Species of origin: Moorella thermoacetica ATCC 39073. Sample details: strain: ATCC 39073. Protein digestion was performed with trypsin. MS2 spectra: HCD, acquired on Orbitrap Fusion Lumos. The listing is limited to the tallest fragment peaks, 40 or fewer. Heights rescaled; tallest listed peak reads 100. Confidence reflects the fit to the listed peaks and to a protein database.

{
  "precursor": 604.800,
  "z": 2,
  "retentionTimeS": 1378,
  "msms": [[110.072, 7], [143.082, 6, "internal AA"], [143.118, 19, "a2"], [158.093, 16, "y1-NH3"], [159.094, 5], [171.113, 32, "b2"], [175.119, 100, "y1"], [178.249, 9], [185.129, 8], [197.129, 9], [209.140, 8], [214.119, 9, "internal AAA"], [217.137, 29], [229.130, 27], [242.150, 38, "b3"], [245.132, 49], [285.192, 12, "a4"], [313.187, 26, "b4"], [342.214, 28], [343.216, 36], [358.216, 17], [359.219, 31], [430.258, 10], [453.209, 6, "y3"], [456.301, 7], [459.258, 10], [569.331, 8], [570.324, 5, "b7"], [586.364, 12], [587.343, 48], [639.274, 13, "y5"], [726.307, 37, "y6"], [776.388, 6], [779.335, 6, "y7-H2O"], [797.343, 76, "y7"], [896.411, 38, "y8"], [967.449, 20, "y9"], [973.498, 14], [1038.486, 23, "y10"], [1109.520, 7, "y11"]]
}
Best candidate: VAAAVASGEYDR
Confidence in the match: secure, 99%
Mods: none; Molecular formula: C51H81N15O19; Monoisotopic mass: 1207.5833 Da; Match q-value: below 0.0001; Observed mass: 1207.585 Da